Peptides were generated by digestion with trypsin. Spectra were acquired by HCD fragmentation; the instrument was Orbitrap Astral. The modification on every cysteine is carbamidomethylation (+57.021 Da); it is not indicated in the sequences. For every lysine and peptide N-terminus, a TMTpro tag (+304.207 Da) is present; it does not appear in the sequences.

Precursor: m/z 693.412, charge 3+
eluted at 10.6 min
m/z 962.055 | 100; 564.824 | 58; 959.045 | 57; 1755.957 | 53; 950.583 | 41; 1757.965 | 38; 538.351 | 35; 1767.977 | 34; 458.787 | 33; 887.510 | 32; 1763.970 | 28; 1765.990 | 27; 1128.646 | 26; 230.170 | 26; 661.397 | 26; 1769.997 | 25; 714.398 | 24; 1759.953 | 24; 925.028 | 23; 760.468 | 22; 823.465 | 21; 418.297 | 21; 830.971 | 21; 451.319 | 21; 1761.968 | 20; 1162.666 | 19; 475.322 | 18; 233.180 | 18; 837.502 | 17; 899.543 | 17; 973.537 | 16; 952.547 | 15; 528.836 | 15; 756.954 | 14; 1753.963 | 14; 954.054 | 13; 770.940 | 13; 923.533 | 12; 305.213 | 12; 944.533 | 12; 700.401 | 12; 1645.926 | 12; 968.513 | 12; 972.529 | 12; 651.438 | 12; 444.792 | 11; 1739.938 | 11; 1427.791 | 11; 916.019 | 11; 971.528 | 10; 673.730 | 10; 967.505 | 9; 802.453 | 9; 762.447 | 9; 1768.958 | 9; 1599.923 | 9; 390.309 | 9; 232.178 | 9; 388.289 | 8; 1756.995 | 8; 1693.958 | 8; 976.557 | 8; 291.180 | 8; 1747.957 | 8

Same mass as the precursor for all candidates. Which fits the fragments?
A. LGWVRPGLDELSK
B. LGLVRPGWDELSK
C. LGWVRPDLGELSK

Answer: C, LGWVRPDLGELSK.

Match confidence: 0.99
Assigned peaks: 451.32 y1; 538.35 y2; 651.44 y3; 837.50 y5; 950.58 y6; 1162.67 y8; 802.45 y11^2; 830.97 y12^2; 418.30 b1; 475.32 b2; 661.40 b3; 760.47 b4; 458.79 b5^2; 1128.65 b7; 564.82 b7^2; 1427.79 b10; 714.40 b10^2; 770.94 b11^2; 899.54 b5-17; 390.31 a1; 305.21 intact tag